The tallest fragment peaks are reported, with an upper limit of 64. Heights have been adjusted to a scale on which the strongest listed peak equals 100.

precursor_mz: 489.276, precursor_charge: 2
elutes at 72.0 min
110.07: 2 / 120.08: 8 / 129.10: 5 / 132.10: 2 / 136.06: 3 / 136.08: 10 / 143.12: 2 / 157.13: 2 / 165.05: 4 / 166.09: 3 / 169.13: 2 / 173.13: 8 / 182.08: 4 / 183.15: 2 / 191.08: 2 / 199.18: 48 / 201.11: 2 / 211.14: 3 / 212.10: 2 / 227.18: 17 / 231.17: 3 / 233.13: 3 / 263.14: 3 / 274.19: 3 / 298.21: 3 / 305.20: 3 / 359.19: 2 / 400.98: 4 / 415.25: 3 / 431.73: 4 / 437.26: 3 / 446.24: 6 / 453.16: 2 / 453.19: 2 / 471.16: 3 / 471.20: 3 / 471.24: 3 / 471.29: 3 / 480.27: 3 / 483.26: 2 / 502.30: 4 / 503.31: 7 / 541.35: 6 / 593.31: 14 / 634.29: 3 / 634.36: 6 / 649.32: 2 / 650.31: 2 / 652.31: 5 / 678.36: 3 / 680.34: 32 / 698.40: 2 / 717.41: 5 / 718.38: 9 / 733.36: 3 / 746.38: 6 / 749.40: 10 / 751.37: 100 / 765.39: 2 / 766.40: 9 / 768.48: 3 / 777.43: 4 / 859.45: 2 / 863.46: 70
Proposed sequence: LLASFGDRV
Match confidence: almost certain, 99%
PTMs: none; Molecular formula: C44H72N12O13; Theoretical neutral mass: 976.5342 Da; Intensity explained: 47%; Bonds covered: 5 of 8; Organism: Homo sapiens; Precursor neutral mass: 976.537 Da; Residues whose order the peaks leave open: G6-D7, R8-V9
Peak annotations:
110.07: 2 unassigned / 120.08: 8 F immonium / 129.10: 5 unassigned / 132.10: 2 unassigned / 136.06: 3 unassigned / 136.08: 10 unassigned / 143.12: 2 unassigned / 157.13: 2 unassigned / 165.05: 4 unassigned / 166.09: 3 unassigned / 169.13: 2 unassigned / 173.13: 8 unassigned / 182.08: 4 unassigned / 183.15: 2 unassigned / 191.08: 2 unassigned / 199.18: 48 a2 / 201.11: 2 unassigned / 211.14: 3 unassigned / 212.10: 2 unassigned / 227.18: 17 b2 / 231.17: 3 unassigned / 233.13: 3 unassigned / 263.14: 3 unassigned / 274.19: 3 y2 / 298.21: 3 b3 / 305.20: 3 unassigned / 359.19: 2 unassigned / 400.98: 4 unassigned / 415.25: 3 unassigned / 431.73: 4 unassigned / 437.26: 3 unassigned / 446.24: 6 y4 / 453.16: 2 unassigned / 453.19: 2 unassigned / 471.16: 3 unassigned / 471.20: 3 unassigned / 471.24: 3 unassigned / 471.29: 3 unassigned / 480.27: 3 prec-18^2 / 483.26: 2 unassigned / 502.30: 4 unassigned / 503.31: 7 unassigned / 541.35: 6 unassigned / 593.31: 14 y5 / 634.29: 3 unassigned / 634.36: 6 unassigned / 649.32: 2 unassigned / 650.31: 2 unassigned / 652.31: 5 unassigned / 678.36: 3 unassigned / 680.34: 32 y6 / 698.40: 2 unassigned / 717.41: 5 unassigned / 718.38: 9 unassigned / 733.36: 3 y7-18 / 746.38: 6 unassigned / 749.40: 10 unassigned / 751.37: 100 y7 / 765.39: 2 unassigned / 766.40: 9 unassigned / 768.48: 3 unassigned / 777.43: 4 unassigned / 859.45: 2 unassigned / 863.46: 70 unassigned

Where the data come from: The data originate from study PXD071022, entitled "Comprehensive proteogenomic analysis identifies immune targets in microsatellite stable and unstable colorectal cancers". Taxonomy: Homo sapiens. Sample conditions: material: primary tumor tissue (colon); clinical group: colorectal adenocarcinoma; extract: HLA class I peptides (W6/32 immunoprecipitation). The peptides were analyzed without enzymatic digestion. Instrument used: Orbitrap Ascend.